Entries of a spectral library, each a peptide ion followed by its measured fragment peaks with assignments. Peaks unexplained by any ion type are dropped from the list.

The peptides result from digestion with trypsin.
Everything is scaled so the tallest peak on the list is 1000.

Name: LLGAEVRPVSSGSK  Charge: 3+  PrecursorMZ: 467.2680
- 101.07   29 internal-GA-CO
- 129.07   32 internal-GA
- 129.10   154 y1-H2O+
- 130.09   93 y1-NH3+
- 143.12   20 internal-LG-CO
- 147.11   129 y1+
- 171.11   35 internal-LG
- 199.18   453 a2+
- 216.13   26 y2-H2O+
- 227.17   98 b2+
- 234.14   73 y2+
- 258.11   50 internal-GAE
- 284.20   11 b3+
- 291.17   44 y3+
- 378.20   53 y4+
- 458.76   134 y9++
- 465.23   57 y5+
- 523.28   50 y10++
- 558.80   51 y11++
- 578.31   91 y12-H2O++
- 587.31   1000 y12++
- 643.85   342 y13++
- 661.35   87 y7+
- 800.43   18 y8-NH3+
- 817.45   29 y8+
- 916.52   26 y9+
Estimated confidence: almost certain, 99%

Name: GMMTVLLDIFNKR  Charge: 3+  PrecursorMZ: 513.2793
- 104.05   480 imm M
- 120.08   1000 imm F
- 161.07   491 a2+
- 173.13   515 internal-TV-CO
- 175.12   440 y1+
- 183.11   105 internal-TV-H2O
- 185.16   147 internal-VL-CO
- 189.07   125 b2+
- 199.18   294 internal-LL-CO
- 201.12   645 internal-TV
- 213.16   113 internal-VL
- 215.08   328 internal-MT-H2O
- 227.17   134 internal-LL
- 233.09   104 internal-MT
- 314.21   96 internal-TVL
- 339.21   101 y5++
- 509.80   467 y8++
- 559.33   112 y9++
- 559.84   114 y9++ iso1
- 564.32   501 y4+
- 609.86   121 y10++
- 677.41   607 y5+
- 792.43   877 y6+
- 905.52   846 y7+
- 1018.60   425 y8+
- 1117.67   141 y9+
Estimated confidence: almost certain, 99%

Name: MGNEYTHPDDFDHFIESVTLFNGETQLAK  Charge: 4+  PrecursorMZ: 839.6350
- 104.05   131 imm M
- 110.07   145 imm H
- 120.08   1000 imm F
- 129.10   127 y1-H2O+
- 130.09   105 y1-NH3+
- 136.08   175 imm Y
- 147.11   231 y1+
- 185.13   85 internal-LA
- 187.14   148 internal-TL-CO
- 197.13   99 internal-TL-H2O
- 200.14   80 y2-H2O+
- 215.14   102 internal-TL
- 218.15   164 y2+
- 230.11   86 internal-TQ
- 242.15   184 internal-QL
- 244.09   84 internal-NE
- 262.12   106 internal-FN
- 331.23   136 y3+
- 459.29   89 y4+
- 560.34   251 y5+
- 689.38   130 y6+
- 746.40   608 y7+
- 780.29   214 b13++
- 833.32   191 b7+
- 843.42   154 y8-NH3+
- 853.83   270 b14++
- 860.44   696 y8+
- 910.37   251 b15++
- 974.89   297 b16++
- 990.49   223 y9-NH3+
- 1007.51   501 y9+
- 1009.40   300 b17-H2O++
- 1018.40   214 b17++
- 1058.94   212 b18-H2O++
- 1109.46   658 b19-H2O++
- 1118.46   138 b19++
- 1166.50   111 b20-NH3++
- 1175.00   79 b20++
Estimated confidence: almost certain, 99%